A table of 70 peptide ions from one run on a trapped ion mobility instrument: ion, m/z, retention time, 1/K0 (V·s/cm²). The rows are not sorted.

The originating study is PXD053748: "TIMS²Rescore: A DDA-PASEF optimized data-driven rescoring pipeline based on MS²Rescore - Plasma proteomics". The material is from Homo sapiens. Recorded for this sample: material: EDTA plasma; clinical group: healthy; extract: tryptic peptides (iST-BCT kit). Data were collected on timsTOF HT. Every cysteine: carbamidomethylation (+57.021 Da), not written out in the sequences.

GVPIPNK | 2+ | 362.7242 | 19.0 min | 0.718
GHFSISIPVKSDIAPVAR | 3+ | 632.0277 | 47.6 min | 0.909
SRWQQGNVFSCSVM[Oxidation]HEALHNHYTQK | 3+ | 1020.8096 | 35.0 min | 1.121
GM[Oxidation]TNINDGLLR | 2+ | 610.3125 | 34.3 min | 0.910
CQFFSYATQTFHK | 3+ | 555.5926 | 46.9 min | 0.841
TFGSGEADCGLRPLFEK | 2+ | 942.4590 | 47.4 min | 1.154
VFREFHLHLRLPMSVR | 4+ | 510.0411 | 48.0 min | 0.870
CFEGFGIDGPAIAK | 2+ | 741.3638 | 49.5 min | 1.027
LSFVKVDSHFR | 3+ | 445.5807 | 38.7 min | 0.763
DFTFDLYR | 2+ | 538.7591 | 50.8 min | 0.915
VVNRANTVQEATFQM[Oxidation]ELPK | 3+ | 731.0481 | 40.9 min | 0.978
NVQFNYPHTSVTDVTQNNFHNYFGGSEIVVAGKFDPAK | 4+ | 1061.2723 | 50.2 min | 1.232
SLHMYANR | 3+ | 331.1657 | 13.3 min | 0.709
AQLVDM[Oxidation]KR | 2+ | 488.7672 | 7.6 min | 0.832
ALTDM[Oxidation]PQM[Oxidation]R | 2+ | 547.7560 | 11.3 min | 0.854
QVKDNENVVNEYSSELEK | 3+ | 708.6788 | 41.3 min | 0.865
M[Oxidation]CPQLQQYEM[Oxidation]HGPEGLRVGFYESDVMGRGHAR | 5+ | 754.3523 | 46.1 min | 0.985
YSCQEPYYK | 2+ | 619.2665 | 19.4 min | 0.907
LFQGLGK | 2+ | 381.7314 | 32.1 min | 0.760
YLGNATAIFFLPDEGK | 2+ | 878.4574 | 51.8 min | 1.100
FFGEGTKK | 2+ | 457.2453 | 13.1 min | 0.791
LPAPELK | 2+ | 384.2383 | 27.3 min | 0.763
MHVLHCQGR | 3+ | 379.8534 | 7.0 min | 0.747
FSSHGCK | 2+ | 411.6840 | 0.9 min | 0.752
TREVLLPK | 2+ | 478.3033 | 21.4 min | 0.845
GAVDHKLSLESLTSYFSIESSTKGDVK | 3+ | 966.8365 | 50.8 min | 1.165
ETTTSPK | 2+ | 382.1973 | 8.1 min | 0.715
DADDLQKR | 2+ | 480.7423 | 6.0 min | 0.811
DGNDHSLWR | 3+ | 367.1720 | 21.8 min | 0.717
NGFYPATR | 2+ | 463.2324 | 22.7 min | 0.797
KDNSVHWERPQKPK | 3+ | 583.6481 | 9.9 min | 0.807
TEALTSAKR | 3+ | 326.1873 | 6.7 min | 0.693
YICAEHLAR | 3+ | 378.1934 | 19.4 min | 0.755
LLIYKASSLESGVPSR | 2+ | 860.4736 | 48.7 min | 1.132
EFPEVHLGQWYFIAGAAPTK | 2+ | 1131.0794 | 51.6 min | 1.251
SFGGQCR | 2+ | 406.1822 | 6.8 min | 0.753
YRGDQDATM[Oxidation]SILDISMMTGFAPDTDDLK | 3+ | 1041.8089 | 51.7 min | 1.089
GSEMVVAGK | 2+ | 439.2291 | 14.0 min | 0.778
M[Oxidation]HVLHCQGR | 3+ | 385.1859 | 5.4 min | 0.757
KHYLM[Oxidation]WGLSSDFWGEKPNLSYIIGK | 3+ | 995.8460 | 51.2 min | 1.083
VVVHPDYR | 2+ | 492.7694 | 14.4 min | 0.864
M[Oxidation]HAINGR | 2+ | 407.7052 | 1.5 min | 0.760
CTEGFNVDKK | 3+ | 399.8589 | 12.9 min | 0.722
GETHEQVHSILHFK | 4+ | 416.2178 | 26.9 min | 0.756
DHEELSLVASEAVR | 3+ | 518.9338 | 44.7 min | 0.837
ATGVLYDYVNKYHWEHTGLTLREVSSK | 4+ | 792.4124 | 48.1 min | 1.004
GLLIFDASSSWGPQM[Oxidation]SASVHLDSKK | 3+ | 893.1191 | 50.4 min | 1.045
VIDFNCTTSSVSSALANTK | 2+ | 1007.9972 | 48.4 min | 1.220
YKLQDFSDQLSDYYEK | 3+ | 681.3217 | 48.3 min | 0.892
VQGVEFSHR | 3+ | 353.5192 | 15.8 min | 0.703
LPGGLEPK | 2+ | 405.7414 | 26.3 min | 0.766
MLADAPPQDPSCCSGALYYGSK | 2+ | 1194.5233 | 44.9 min | 1.265
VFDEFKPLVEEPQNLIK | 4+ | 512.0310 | 51.1 min | 0.830
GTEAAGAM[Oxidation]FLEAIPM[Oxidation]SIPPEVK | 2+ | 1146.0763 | 51.4 min | 1.241
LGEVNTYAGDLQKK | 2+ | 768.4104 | 30.0 min | 1.054
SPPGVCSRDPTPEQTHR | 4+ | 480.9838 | 11.9 min | 0.787
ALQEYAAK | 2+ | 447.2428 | 13.2 min | 0.794
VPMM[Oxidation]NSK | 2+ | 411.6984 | 11.2 min | 0.735
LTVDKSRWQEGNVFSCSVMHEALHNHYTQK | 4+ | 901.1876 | 46.2 min | 1.080
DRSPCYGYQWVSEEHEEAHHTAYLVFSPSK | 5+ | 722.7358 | 47.0 min | 0.979
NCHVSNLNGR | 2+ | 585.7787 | 6.8 min | 0.877
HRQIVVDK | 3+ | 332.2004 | 6.4 min | 0.702
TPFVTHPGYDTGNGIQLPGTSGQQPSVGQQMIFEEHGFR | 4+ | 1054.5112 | 50.1 min | 0.973
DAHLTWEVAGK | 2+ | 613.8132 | 37.2 min | 0.926
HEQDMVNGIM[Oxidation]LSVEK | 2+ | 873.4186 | 43.9 min | 1.108
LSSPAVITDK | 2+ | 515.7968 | 29.2 min | 0.848
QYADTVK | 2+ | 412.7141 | 8.3 min | 0.801
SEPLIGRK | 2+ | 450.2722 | 12.2 min | 0.807
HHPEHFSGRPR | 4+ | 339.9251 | 5.3 min | 0.708
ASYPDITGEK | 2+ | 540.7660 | 25.9 min | 0.851